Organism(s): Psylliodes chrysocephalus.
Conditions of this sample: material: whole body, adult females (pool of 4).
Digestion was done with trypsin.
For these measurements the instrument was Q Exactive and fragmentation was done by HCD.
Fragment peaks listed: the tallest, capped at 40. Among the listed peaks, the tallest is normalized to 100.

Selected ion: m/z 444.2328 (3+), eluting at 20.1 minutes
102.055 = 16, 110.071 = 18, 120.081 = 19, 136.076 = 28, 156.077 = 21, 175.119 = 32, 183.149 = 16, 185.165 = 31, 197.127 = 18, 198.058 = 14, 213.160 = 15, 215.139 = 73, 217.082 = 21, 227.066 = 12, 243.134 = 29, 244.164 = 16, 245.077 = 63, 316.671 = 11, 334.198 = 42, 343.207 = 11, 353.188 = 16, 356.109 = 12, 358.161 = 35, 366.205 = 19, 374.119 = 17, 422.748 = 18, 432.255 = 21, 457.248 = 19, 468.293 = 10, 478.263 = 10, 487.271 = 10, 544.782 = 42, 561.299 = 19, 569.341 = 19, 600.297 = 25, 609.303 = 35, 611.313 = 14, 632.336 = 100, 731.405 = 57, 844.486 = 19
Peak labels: 175.119 [y1], 432.255 [y3], 561.299 [y4], 632.336 [y5], 316.671 [y5(2+)], 731.405 [y6], 366.205 [y6(2+)], 844.486 [y7], 422.748 [y7(2+)], 487.271 [y8(2+)], 544.782 [y9(2+)], 609.303 [y10(2+)], 243.134 [b2], 358.161 [b3], 478.263 [y8-H2O(2+)], 215.139 [a2], 185.165 [int. LV-CO], 213.160 [int. LV], 217.082 [int. ED-CO], 227.066 [int. ED-H2O], 245.077 [int. ED], 356.109 [int. EDE-H2O], 374.119 [int. EDE], 102.055 [imm. E]
Ranking: {"LEDELVAEKER": "99%"}
Mods: none; Intensity explained: 70%; Bonds covered: 9 of 10; Taxon: Psylliodes chrysocephalus; Neutral mass: 1329.677 Da